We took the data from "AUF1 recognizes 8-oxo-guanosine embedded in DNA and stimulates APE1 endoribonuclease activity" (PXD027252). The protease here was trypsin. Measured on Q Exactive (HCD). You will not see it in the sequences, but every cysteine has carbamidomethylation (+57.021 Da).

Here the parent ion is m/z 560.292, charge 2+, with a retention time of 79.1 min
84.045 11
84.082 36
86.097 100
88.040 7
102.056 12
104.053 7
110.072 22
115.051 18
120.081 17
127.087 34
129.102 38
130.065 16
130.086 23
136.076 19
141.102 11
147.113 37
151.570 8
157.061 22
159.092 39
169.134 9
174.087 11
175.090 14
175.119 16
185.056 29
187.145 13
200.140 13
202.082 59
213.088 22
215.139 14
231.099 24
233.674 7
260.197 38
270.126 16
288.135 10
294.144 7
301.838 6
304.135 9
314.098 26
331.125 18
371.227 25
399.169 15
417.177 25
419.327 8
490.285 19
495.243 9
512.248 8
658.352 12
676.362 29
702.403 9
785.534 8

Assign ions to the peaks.
84.045 immonium E-H2O; 84.082 immonium K-NH3; 86.097 immonium L/I; 102.056 immonium E; 129.102 y1-H2O; 130.086 y1-NH3; 147.113 y1; 159.092 immonium W; 174.087 a2; 185.056 b2-NH3; 202.082 b2; 213.088 internal TE-H2O; 231.099 internal TE; 260.197 y2; 270.126 internal WT-H2O; 288.135 internal WT; 314.098 b3-NH3; 331.125 b3; 371.227 y3-H2O; 399.169 internal WTE-H2O; 417.177 internal WTE; 490.285 y4; 658.352 y5-H2O; 676.362 y5

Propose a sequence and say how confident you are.
SNELWTEIK
P(correct): 0.99
Other candidates: none

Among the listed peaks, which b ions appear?
b2 and b3.

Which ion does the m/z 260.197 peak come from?
m/z 260.197 is assigned as y2, that is, the last 2 residues (IK), charge 1+.

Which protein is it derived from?
Exportin-2 (CSE1L, P55060), residues 166 to 174.